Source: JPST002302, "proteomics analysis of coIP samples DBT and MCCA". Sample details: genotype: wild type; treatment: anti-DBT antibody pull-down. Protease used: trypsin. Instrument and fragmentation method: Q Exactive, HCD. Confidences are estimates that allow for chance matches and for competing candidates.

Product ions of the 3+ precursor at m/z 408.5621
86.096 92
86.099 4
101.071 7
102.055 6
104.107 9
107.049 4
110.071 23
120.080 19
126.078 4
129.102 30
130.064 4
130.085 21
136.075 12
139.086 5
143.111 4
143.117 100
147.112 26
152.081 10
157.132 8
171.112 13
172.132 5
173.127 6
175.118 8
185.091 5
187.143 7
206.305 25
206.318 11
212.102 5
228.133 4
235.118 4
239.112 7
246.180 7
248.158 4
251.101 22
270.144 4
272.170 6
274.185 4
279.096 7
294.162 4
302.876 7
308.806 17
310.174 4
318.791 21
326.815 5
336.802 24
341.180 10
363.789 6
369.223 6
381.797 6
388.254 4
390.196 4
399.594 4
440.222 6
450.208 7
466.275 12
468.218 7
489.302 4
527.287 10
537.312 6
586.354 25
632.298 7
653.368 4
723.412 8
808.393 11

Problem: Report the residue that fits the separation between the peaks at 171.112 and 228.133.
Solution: Here the gap is 57.021, a match for glycine (G) with its residue mass of 57.021.

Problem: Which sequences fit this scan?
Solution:
#1 GLGATTHPTAAVK: 99%

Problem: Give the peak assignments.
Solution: {"147.112": "y1", "246.180": "y2", "388.254": "y4", "489.302": "y5", "586.354": "y6", "723.412": "y7", "527.287": "y11(2+)", "171.112": "b2", "228.133": "b3", "129.102": "y1-18", "130.085": "y1-17", "143.117": "a2", "235.118": "HP internal", "239.112": "TH internal", "270.144": "PTA internal", "341.180": "PTAA internal", "86.096": "L/I immonium", "110.071": "H immonium"}

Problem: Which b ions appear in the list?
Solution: b2 and b3.